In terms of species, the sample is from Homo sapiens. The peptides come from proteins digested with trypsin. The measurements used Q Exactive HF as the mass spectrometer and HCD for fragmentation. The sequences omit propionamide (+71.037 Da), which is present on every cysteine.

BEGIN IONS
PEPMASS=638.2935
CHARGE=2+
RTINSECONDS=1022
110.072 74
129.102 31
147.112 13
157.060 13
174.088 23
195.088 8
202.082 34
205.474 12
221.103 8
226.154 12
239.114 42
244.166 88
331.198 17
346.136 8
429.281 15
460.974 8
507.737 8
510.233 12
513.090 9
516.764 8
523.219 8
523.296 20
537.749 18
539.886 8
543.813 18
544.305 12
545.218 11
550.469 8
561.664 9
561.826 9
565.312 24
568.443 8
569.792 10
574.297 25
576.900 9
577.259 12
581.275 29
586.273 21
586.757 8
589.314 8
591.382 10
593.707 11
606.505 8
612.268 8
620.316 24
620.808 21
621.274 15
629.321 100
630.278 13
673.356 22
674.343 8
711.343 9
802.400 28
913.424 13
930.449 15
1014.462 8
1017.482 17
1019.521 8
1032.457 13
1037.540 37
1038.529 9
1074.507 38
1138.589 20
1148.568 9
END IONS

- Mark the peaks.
  y1-H2O 129.102, y1 147.112, a2 174.088, b2 202.082, y2-H2O 226.154, y2 244.166, b4 346.136, y4 429.281, y10²⁺ 537.749, y5 544.305, y11²⁺ 581.275, y6 673.356, y7 802.400, y8-NH3 913.424, y8 930.449, y9 1017.482, y10 1074.507

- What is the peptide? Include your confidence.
  1. NSGSQEEDGKPK	0.99